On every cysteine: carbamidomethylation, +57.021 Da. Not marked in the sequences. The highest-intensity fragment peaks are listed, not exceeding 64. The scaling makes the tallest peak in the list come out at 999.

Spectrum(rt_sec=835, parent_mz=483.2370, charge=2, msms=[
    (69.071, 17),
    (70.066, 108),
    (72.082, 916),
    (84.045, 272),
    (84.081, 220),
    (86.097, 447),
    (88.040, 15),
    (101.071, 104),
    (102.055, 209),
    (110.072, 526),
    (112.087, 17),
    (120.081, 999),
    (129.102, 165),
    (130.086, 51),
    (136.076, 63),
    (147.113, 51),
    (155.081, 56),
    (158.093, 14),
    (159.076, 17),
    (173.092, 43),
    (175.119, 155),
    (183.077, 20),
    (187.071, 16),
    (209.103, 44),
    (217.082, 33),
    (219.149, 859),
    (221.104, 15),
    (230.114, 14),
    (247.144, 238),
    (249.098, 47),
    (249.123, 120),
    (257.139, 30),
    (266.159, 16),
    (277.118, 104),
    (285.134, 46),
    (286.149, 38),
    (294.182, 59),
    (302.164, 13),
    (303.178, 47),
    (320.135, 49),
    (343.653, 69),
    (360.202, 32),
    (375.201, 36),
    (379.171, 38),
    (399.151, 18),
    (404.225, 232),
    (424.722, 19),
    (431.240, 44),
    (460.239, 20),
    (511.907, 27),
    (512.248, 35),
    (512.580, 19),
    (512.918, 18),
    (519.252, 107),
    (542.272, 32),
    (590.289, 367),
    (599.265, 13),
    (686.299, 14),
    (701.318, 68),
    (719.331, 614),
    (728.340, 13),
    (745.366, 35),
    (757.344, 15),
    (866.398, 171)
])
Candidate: VFEADTQR
Confidence: 99%
Modified residues: none
Calculated monoisotopic mass: 964.4614 Da
Bond coverage: 7 of 7
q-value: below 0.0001
Precursor neutral mass: 964.459 Da
Annotated peaks: y1 +R 175.119; y2 +Q 303.178; y3 +T 404.225; y4 +D 519.252; y5 +A 590.289; y6 +E 719.331; y7 +F 866.398; b2 +VF 247.144; y1-NH3 158.093; y2-NH3 286.149; y6-H2O 701.318; a2 219.149; AD-CO internal 159.076; AD internal 187.071; DT internal 217.082; TQ internal 230.114; FE-CO internal 249.123; FE internal 277.118; immonium V 72.082; immonium E-H2O 84.045; immonium D 88.040; immonium Q 101.071; immonium E 102.055; immonium R-NH3 112.087; immonium F 120.081

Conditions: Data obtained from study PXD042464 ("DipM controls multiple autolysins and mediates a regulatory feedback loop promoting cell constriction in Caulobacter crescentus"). The sample analysed here came from Caulobacter vibrioides. Conditions of this sample: strain: NA1000 derivative; material: cells; extract: anti-FLAG co-immunoprecipitation after formaldehyde crosslinking. Proteins were cut into peptides with trypsin. Acquisition details: instrument Q Exactive Plus, fragmentation HCD.